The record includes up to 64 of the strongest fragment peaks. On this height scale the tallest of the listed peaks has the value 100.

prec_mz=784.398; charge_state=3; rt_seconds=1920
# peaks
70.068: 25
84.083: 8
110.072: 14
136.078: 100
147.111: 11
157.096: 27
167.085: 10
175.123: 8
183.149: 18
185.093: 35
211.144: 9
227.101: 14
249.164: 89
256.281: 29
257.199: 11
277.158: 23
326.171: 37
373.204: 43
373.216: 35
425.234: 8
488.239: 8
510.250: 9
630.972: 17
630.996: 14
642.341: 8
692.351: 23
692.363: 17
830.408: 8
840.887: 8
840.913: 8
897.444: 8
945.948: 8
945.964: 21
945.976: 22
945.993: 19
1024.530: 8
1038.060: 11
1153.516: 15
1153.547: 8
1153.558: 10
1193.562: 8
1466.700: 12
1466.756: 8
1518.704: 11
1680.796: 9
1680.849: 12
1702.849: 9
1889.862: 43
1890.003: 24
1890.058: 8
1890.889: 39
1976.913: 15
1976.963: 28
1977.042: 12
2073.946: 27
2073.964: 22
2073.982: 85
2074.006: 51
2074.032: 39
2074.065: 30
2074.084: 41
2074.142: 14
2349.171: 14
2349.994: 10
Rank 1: YLPSPLDVEAIEGHDVKDPEK
Reliability: strong
PTMs: none
Intensity explained: 31%
Bond coverage: 9 of 20
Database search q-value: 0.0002
Protein match: Elongation factor G (fusA, A0ABM9GR46)
Protein's organism: Streptomyces globisporus
Precursor neutral mass: 2350.172 Da
Order not shown by the fragments: Y1-L2, P3-S4, D7-V8, E9-I11, E12-K17, P19-E20
Identified fragments:
| m/z | ion |
|---|---|
| 136.08 | Y immonium |
| 249.16 | a2+ |
| 373.20 | y3+ |
| 326.17 | internal PLD |
| 70.07 | P immonium |
| 277.16 | b2+ |
| 945.98 | y17++ |
| 110.07 | H immonium |
| 1466.70 | y13+ |
| 147.11 | y1+ |
| 1680.80 | y15+ |
| 510.25 | internal PSPLD |
| 840.91 | y15++ |
| 897.44 | y16++ |
| 488.24 | y4+ |
| 1153.55 | y10+ |

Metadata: Sample origin: Streptomyces globisporus. Conditions of this sample: material: mycelium; setting: rhizosphere isolate of wild medicinal plants; medium: ISP-4 broth; time: 3 days growth; extract: intracellular proteins, tryptic digest. The protease here was trypsin. Spectra from TripleTOF 5600.